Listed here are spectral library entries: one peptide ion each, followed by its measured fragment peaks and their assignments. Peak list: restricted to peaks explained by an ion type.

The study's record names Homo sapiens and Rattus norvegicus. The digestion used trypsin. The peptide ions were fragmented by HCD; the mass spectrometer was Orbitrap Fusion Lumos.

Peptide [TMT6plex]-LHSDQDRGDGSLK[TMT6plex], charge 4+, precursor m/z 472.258
110.072;0.571 Imm-H
112.088;0.075 Imm-R-NH3
230.172;1.000 cleaved tag
240.662;0.189 b2 2+
284.179;0.058 b3 2+
315.261;0.216 a1
332.687;0.061 b4-H2O 2+
341.692;0.074 b4 2+
343.256;0.558 b1
376.278;0.893 y1
418.544;0.043 b9 3+
452.321;0.067 a2
480.317;0.162 b2
481.288;0.047 y7 2+
489.363;0.203 y2
602.832;0.137 y9 2+
627.311;0.149 b9 2+
633.418;0.100 y4
655.822;0.080 b10 2+
660.346;0.073 y10 2+
682.377;0.088 b4
690.334;0.067 b11-H2O 2+
699.339;0.057 b11 2+
703.862;0.095 y11 2+
787.453;0.055 y6-H2O
805.467;0.045 y6
Conf.: 99%

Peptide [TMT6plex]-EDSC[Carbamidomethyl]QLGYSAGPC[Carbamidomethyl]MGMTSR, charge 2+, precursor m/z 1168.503
133.044;0.132 Imm-C(cam)
136.076;0.129 Imm-Y
155.082;0.089 int. GP
158.093;0.176 y1-NH3
175.120;0.400 y1
230.097;0.145 int. PC[Carbamidomethyl]-CO
230.172;0.830 cleaved tag
245.126;0.113 y2-NH3
258.092;0.264 int. PC[Carbamidomethyl]
262.153;0.144 y2
289.099;0.062 int. C[Carbamidomethyl]Q
290.116;0.067 int. GMT
315.114;0.289 int. GPC[Carbamidomethyl]
331.220;0.311 a1
346.174;0.103 y3-NH3
349.102;0.068 int. C[Carbamidomethyl]MG
359.215;0.442 b1
389.134;0.102 int. PC[Carbamidomethyl]M
446.156;0.149 int. GPC[Carbamidomethyl]M
474.243;1.000 b2
533.281;0.140 a3
551.263;0.199 y5
561.276;0.313 b3
682.304;0.141 y6
693.312;0.561 a4
703.294;0.064 b4-H2O
721.307;0.454 b4
821.372;0.513 a5
849.367;0.711 b5
922.364;0.062 y8-NH3
934.457;0.154 a6
939.390;0.125 y8
962.451;0.293 b6
979.386;0.107 y9-NH3
996.413;0.258 y9
1019.471;0.442 b7
1067.449;0.227 y10
1182.533;0.157 b8
1251.559;0.092 b9-H2O
1269.571;0.121 b9
1317.542;0.080 y12
1374.570;0.327 y13
1487.651;0.119 y14
1862.771;0.072 y17
Conf.: 99%

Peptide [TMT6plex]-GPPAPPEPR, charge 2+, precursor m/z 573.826
112.088;0.033 Imm-R-NH3
158.093;0.057 y1-NH3
175.120;0.276 y1
230.172;0.496 cleaved tag
255.147;0.202 y2-NH3
259.198;0.086 a1
266.152;0.059 int. PPA
272.174;1.000 y2
287.193;0.243 b1
298.165;0.037 y5 2+
324.158;0.137 int. PPE
384.247;0.107 b2
453.306;0.044 a3
498.270;0.028 y4
524.343;0.232 a4
552.338;0.551 b4
578.297;0.138 y5-NH3
589.302;0.098 int. PPAPPE
595.324;0.136 y5
666.363;0.029 y6
763.414;0.118 y7
843.442;0.044 y8-NH3
847.493;0.119 a7
860.468;0.138 y8
875.488;0.172 b7
Conf.: 99%

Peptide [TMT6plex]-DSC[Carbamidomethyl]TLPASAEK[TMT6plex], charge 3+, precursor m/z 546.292
141.103;0.304 int. PA-CO
159.078;0.061 int. AS
169.098;0.264 int. PA
230.172;0.751 cleaved tag
238.121;0.138 int. PAS-H2O
256.131;0.134 int. PAS
345.200;0.143 b1
376.279;0.661 y1
404.237;0.054 a2
416.246;0.058 y6 2+
432.233;0.210 b2
487.312;0.069 y2-H2O
505.323;0.493 y2
564.270;0.169 a3
576.360;0.328 y3
592.265;0.527 b3
645.382;0.060 y4-H2O
663.393;0.721 y4
665.318;0.475 a4
675.303;0.479 b4-H2O
693.313;1.000 b4
716.422;0.055 y5-H2O
734.430;0.409 y5
778.403;0.244 a5
788.387;0.083 b5-H2O
806.398;0.375 b5
813.474;0.063 y6-H2O
831.484;0.526 y6
Conf.: 99%